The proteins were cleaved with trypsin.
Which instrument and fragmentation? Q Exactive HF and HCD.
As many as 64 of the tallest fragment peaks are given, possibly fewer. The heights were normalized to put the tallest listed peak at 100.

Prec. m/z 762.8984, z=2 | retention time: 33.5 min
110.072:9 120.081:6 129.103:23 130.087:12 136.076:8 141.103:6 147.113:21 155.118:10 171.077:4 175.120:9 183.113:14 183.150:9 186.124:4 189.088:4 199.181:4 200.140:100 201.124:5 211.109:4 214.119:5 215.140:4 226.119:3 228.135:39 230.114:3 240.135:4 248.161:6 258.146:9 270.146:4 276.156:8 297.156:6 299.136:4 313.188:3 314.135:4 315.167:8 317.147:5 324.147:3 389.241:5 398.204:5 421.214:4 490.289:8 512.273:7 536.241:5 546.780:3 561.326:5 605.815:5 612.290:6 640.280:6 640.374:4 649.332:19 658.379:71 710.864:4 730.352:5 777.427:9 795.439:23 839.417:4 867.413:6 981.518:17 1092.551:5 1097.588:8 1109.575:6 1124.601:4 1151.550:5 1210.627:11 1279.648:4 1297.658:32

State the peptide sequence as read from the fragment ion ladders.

Precursor (2+) at m/z 762.8984: neutral mass 1523.782 Da.

y ladder (C-terminus first), start = water + proton (19.018):
y1 147.113: +128.095 = K
y2 276.156: +129.043 = E
y3 389.241: +113.085 = L/I
y4 490.289: +101.048 = T
y5 561.326: +71.037 = A
y6 658.379: +97.053 = P
y7 795.439: +137.060 = H
y8 981.518: +186.079 = W
y9 1109.575: +128.057 = Q
y10 1210.627: +101.052 = T
y11 1297.658: +87.031 = S
Delta (MH+ - last y): 227.13 = a gap that fits A + R, or L/I + N, or Q + V (order open)

The b ladder begins at 1.007 (a proton) and is read from the N-terminus:
b2 228.135: +227.128 = a gap that fits A + R, or L/I + N, or Q + V (order open)
b3 315.167: +87.032 = S
b? 730.352: +415.185 = a gap of unknown composition
b? 867.413: +137.061 = H

Putting the steps together: <gap 227.128>STQWHPATLEK. This is not a full sequence. I and L are not distinguished.

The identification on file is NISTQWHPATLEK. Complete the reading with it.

NI accounts for the 227.128 gap (calc. 227.127).
The peptide's calculated mass is 1523.773 Da.

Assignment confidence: 99%
Fragment assignments: {"110.07": "H immonium", "129.10": "y1-H2O", "130.09": "y1-NH3", "147.11": "y1", "171.08": "int ST-H2O", "183.11": "int IS-H2O", "189.09": "int ST", "200.14": "a2", "201.12": "int IS", "211.11": "b2-NH3", "215.14": "int TL", "228.14": "b2", "230.11": "int TQ", "258.15": "y2-H2O", "270.15": "int PAT", "276.16": "y2", "297.16": "b3-H2O", "299.14": "int STQ-H2O", "315.17": "b3", "317.15": "int STQ", "324.15": "int WH", "389.24": "y3", "398.20": "b4-H2O", "490.29": "y4", "512.27": "int PATLE", "546.78": "y9-NH3++", "561.33": "y5", "605.82": "y10++", "640.37": "y6-H2O", "649.33": "y11++", "658.38": "y6", "730.35": "b6", "777.43": "y7-H2O", "795.44": "y7", "839.42": "a7", "867.41": "b7", "981.52": "y8", "1092.55": "y9-NH3", "1109.58": "y9", "1210.63": "y10", "1279.65": "y11-H2O", "1297.66": "y11"}